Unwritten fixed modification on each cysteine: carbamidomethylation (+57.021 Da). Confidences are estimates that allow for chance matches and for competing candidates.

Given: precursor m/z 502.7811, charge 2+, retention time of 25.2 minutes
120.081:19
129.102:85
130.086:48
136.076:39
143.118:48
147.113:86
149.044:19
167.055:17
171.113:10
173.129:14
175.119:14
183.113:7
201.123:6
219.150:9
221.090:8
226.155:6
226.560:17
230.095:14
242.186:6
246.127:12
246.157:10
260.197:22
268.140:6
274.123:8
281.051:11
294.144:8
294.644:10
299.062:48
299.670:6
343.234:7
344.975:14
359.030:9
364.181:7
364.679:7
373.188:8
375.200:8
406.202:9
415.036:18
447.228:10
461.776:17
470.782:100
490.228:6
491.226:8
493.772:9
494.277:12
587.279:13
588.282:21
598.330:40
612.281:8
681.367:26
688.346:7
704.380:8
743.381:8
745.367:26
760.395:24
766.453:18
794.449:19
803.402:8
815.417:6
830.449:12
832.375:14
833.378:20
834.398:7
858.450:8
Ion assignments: y1 +K at 147.113; y2 +I at 260.197; b5 at 598.330; b5^2 at 299.670; b6 +M[Oxidation] at 745.367; b6^2 at 373.188; b7 +I at 858.450; y1-H2O at 129.102; y1-NH3 at 130.086; y2-H2O at 242.186; y3-CH4SO at 343.234; b2-NH3 at 268.140; b6-CH4SO at 681.367; b6-H2O^2 at 364.181; b7-CH4SO at 794.449; parent-CH4SO^2 at 470.782; parent-H2O^2 at 493.772
Matches:
1. QRIAEM[Oxidation]IK (probable, 90%)
Theoretical neutral mass: 1003.5485 Da; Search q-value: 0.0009; Precursor neutral mass: 1003.548 Da; Order not fixed by the main ion series: Q1-E5

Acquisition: The analysed material came from Fervidobacterium pennivorans DSM 9078. Experimental condition: strain: DSM 9078; genome: CP003260. For digestion, trypsin was used. Data acquired on Orbitrap Exploris 480.